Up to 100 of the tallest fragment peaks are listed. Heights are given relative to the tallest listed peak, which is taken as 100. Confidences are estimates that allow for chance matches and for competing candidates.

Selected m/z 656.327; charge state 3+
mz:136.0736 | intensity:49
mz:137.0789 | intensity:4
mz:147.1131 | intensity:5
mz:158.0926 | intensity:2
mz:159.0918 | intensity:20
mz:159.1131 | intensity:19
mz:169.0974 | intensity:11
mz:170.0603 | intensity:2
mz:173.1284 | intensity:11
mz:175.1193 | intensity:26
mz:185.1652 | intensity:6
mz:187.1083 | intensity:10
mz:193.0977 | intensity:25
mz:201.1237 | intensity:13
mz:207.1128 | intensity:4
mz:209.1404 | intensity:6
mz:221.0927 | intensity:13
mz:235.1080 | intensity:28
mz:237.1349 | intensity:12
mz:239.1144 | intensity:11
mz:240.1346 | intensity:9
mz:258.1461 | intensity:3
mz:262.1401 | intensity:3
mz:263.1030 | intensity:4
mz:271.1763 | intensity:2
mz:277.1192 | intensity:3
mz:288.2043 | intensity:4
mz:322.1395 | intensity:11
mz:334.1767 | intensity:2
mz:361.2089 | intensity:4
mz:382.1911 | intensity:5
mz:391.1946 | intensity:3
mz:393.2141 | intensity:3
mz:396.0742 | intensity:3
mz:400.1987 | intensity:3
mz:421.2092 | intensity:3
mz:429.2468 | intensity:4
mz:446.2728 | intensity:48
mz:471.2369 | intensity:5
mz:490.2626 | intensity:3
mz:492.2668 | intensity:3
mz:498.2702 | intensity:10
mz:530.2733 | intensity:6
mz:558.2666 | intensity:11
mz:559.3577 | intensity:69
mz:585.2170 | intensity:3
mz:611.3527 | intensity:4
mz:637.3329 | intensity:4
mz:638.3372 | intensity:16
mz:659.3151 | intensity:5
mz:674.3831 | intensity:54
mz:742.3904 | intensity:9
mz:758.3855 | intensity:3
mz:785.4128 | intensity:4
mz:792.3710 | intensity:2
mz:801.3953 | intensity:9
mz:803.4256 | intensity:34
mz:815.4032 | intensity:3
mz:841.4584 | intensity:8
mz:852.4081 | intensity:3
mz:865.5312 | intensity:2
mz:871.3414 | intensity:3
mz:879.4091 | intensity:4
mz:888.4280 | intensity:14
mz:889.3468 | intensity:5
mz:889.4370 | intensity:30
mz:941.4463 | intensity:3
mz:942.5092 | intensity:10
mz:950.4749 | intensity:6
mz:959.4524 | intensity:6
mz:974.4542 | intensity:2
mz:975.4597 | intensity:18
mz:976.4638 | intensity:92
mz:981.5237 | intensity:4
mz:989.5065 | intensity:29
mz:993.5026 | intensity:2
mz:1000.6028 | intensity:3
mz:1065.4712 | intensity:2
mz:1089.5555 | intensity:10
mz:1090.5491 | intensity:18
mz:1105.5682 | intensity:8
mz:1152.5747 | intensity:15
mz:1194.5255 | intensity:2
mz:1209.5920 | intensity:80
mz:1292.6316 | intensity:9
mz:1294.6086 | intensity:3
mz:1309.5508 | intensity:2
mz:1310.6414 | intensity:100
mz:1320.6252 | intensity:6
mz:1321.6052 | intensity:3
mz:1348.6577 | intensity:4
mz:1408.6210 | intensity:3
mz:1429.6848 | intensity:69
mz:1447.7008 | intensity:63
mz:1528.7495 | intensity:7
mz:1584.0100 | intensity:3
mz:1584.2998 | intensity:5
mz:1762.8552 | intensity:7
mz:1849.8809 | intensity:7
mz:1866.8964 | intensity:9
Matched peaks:
136.0736  immonium Y
137.0789  immonium Y 13C
158.0926  y1-NH3
159.0918  immonium W
159.1131  a2
169.0974  b2-H2O
175.1193  y1
187.1083  b2
193.0977  int(GY-CO)
207.1128  int(AY-CO)
209.1404  int(VH-CO)
221.0927  int(GY)
235.1080  int(AY)
237.1349  int(VH)
239.1144  int(HT)
240.1346  b3-H2O
258.1461  b3
271.1763  y2-NH3
288.2043  y2
322.1395  int(SAY)
334.1767  int(AYV)
393.2141  y7-H2O 2+
400.1987  int(YVH)
421.2092  b4
429.2468  y4-NH3
446.2728  y4
471.2369  int(AYVH)
559.3577  y5
674.3831  y6
758.3855  b7
785.4128  y7-H2O
803.4256  y7
815.4032  b8
989.5065  y8
1152.5747  y9
1209.5920  y10
1292.6316  y11-H2O
1310.6414  y11
1408.6210  b12
1429.6848  y12-H2O
1447.7008  y12
1528.7495  y13-H2O
1762.8552  y15-H2O
1849.8809  y16-H2O
Best candidate: VSAYVHTGYWEDIGTIR
Match confidence: confident, 99%
Chemical formula: C90H131N23O27 | Theoretical neutral mass: 1965.9585 Da | Backbone bonds with an ion: 14 of 16 | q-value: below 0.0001

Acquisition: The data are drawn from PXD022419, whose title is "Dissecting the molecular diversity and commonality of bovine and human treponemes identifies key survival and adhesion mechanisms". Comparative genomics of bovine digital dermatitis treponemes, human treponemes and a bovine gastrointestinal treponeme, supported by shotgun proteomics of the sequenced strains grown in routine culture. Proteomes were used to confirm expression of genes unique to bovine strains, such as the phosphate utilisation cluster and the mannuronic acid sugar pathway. Conditions of this sample: organism: Treponema phagedenis; material: cell pellet. The digest was prepared with trypsin. These spectra were measured on Q Exactive.